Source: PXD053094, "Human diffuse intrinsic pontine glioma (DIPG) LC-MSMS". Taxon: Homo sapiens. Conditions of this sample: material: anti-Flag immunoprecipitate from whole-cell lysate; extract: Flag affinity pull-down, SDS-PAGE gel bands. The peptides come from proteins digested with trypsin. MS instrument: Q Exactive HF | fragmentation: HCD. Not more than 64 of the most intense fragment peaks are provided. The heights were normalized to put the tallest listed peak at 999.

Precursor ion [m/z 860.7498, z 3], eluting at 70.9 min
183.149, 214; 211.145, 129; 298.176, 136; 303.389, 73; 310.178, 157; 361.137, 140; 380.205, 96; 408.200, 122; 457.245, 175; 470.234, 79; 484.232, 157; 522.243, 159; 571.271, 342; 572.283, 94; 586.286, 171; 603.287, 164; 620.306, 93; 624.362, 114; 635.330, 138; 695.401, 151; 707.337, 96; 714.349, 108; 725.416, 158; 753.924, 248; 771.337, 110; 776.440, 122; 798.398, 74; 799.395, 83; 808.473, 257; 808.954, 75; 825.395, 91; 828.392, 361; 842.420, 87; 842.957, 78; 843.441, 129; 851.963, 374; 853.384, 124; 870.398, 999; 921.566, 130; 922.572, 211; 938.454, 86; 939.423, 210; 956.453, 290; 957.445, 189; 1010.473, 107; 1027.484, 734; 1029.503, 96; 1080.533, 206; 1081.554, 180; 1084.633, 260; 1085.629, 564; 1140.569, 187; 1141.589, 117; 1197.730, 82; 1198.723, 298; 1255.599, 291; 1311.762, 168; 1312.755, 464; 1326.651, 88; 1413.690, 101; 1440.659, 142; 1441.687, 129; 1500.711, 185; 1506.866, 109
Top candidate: YSDKYNVPISSADIAQNQEFYK
Conf.: 99%
Modifications: none
Formula: C116H170N28O39
Calculated monoisotopic mass: 2579.2180 Da
Mass error: +3.7 ppm
Matched intensity: 51%
Bond coverage: 15 of 21
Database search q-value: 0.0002
Protein: Forkhead box protein P1 (FOXP1, Q9H334)
Residues: 439-460
Organism: Homo sapiens
Measured neutral mass: 2579.228 Da
Labelled peaks:
183.149, 214 (internal PI-CO); 211.145, 129 (internal PI); 298.176, 136 (internal PIS); 303.389, 73 (unknown); 310.178, 157 (y2); 361.137, 140 (internal SSAD); 380.205, 96 (unknown); 408.200, 122 (unknown); 457.245, 175 (y3); 470.234, 79 (unknown); 484.232, 157 (b8^2); 522.243, 159 (unknown); 571.271, 342 (internal PISSAD); 572.283, 94 (unknown); 586.286, 171 (y4); 603.287, 164 (unknown); 620.306, 93 (unknown); 624.362, 114 (unknown); 635.330, 138 (unknown); 695.401, 151 (unknown); 707.337, 96 (y12^2); 714.349, 108 (y5); 725.416, 158 (unknown); 753.924, 248 (unknown); 771.337, 110 (b6); 776.440, 122 (unknown); 798.398, 74 (y14-H2O^2); 799.395, 83 (unknown); 808.473, 257 (unknown); 808.954, 75 (unknown); 825.395, 91 (unknown); 828.392, 361 (y6); 842.420, 87 (unknown); 842.957, 78 (unknown); 843.441, 129 (unknown); 851.963, 374 (unknown); 853.384, 124 (b7-NH3); 870.398, 999 (b7); 921.566, 130 (unknown); 922.572, 211 (unknown); 938.454, 86 (y7-H2O); 939.423, 210 (y7-NH3); 956.453, 290 (y7); 957.445, 189 (unknown); 1010.473, 107 (y8-NH3); 1027.484, 734 (y8); 1029.503, 96 (unknown); 1080.533, 206 (b9); 1081.554, 180 (unknown); 1084.633, 260 (unknown); 1085.629, 564 (unknown); 1140.569, 187 (y9); 1141.589, 117 (unknown); 1197.730, 82 (unknown); 1198.723, 298 (unknown); 1255.599, 291 (y10); 1311.762, 168 (unknown); 1312.755, 464 (unknown); 1326.651, 88 (y11); 1413.690, 101 (y12); 1440.659, 142 (b13); 1441.687, 129 (unknown); 1500.711, 185 (y13); 1506.866, 109 (unknown)